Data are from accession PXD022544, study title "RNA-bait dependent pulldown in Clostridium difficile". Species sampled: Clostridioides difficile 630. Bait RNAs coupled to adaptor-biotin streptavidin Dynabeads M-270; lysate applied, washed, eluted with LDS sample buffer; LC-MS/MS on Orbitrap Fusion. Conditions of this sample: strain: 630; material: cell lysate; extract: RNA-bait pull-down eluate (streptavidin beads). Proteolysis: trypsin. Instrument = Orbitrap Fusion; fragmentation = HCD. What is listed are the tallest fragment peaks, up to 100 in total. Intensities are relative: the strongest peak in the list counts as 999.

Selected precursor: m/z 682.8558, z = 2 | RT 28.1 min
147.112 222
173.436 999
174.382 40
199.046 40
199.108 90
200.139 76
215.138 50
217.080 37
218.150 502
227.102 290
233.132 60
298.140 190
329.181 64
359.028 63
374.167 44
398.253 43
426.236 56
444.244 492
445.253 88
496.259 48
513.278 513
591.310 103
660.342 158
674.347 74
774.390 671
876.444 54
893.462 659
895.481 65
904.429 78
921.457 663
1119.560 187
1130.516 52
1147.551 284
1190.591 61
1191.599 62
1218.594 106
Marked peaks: y1 147.11, y2 218.15, y4 444.24, y5 591.31, b4 398.25, b5 513.28, b6 660.34, b7 774.39, b8 921.46, b10 1147.55, b11 1218.59, y2-H2O 200.14, y3-H2O 329.18, y4-H2O 426.24, y11-H2O 1190.59, b8-NH3 904.43, b10-NH3 1130.52, a8 893.46, a10 1119.56, PE-CO internal 199.11, PE internal 227.10, PEA internal 298.14, y11-H2O isotope 1191.60
Best match: RGAIDFNFPEAK - 0.90
Modifications: none
Molecular formula: C62H93N17O18
Calculated mass: 1363.6884 Da
Precursor mass error: +6.3 ppm
Backbone bonds with an ion: 7 of 11
Protein match: Ribonuclease R (rnr, Q185A2)
Taxon: Clostridioides difficile
Residues the ladder does not order: R1-I4, P9-E10